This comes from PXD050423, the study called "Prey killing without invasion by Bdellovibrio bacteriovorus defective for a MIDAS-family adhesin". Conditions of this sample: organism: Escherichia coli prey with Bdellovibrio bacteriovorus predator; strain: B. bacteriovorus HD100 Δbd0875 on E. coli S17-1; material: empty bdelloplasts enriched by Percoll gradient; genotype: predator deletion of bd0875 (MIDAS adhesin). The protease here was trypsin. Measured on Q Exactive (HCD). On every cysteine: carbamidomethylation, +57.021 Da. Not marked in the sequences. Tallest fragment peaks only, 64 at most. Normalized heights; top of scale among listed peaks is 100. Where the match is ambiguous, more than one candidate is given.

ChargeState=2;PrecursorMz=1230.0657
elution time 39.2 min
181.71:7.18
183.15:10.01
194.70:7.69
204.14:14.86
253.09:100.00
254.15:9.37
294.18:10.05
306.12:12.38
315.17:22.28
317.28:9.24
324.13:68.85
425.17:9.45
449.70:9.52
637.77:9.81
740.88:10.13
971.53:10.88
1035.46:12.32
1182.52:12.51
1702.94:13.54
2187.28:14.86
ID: DHAPLMQEINQTGGYNDEIEGK
Confidence: weak
Precursor neutral mass: 2458.117 Da
Explained peaks: 204.14 -> y2; 1182.52 -> y11; 253.09 -> b2; 324.13 -> b3; 315.17 -> y3-H2O; 306.12 -> b3-H2O